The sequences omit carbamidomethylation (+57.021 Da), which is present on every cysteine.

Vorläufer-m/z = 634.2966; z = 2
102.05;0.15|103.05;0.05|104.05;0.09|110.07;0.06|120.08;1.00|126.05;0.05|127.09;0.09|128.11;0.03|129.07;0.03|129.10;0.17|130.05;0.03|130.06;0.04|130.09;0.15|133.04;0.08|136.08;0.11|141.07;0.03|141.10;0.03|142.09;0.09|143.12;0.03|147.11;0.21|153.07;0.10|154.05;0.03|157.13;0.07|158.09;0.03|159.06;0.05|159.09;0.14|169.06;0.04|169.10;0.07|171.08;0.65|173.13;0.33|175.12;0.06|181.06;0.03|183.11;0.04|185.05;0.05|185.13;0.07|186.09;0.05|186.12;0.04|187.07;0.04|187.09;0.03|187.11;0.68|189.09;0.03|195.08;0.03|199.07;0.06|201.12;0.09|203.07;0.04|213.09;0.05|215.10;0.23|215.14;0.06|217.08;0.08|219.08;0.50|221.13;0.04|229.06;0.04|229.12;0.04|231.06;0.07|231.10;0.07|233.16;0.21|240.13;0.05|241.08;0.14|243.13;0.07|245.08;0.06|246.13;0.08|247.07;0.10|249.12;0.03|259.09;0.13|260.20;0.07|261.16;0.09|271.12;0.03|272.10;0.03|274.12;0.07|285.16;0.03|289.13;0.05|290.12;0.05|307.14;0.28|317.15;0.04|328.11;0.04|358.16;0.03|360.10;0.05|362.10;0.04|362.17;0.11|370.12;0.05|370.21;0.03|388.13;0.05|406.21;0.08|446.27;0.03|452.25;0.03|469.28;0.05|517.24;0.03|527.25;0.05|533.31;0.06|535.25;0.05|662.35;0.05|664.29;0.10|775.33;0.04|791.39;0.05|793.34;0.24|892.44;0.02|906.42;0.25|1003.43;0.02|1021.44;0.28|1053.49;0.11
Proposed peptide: DVFLEEEVCK [0.99]
Modified residues: only the fixed ones
Chemical formula: C55H86N12O20S
Error: -1.2 ppm
Matched intensity: 42%
Backbone bonds with an ion: 8 of 9
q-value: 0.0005
Protein's organism: Brugia malayi
Interpreted peaks: 102.05 (imm E), 120.08 (imm F), 129.10 (y1-H2O), 130.09 (y1-NH3), 133.04 (imm C(cam)), 147.11 (y1), 187.11 (a2), 215.10 (b2), 289.13 (y2-H2O), 290.12 (y2-NH3), 307.14 (y2), 358.16 (internal-EEV), 362.17 (b3), 370.12 (internal-EEE-H2O), 388.13 (internal-EEE), 406.21 (y3), 517.24 (y4-H2O), 527.25 (y8^2+), 535.25 (y4), 664.29 (y5), 775.33 (y6-H2O), 793.34 (y6), 906.42 (y7), 1053.49 (y8)
Likely interfering peptide: DMDDEESWIK, 2+, precursor 634.26. Ions: 247.07 (b2), 260.20 (y2), 362.10 (b3), 446.27 (y3), 533.31 (y4), 662.35 (y5), 791.39 (y6), 1021.44 (y8)

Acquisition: Taxon: Brugia malayi. Sample details: material: microfilariae; time: microfilariae; treatment: PNGase F deglycosylation in 18O water; extract: total tryptic peptides (no enrichment). The protein sample was treated with trypsin for digestion. The peptide ions were fragmented by HCD; the mass spectrometer was Q Exactive.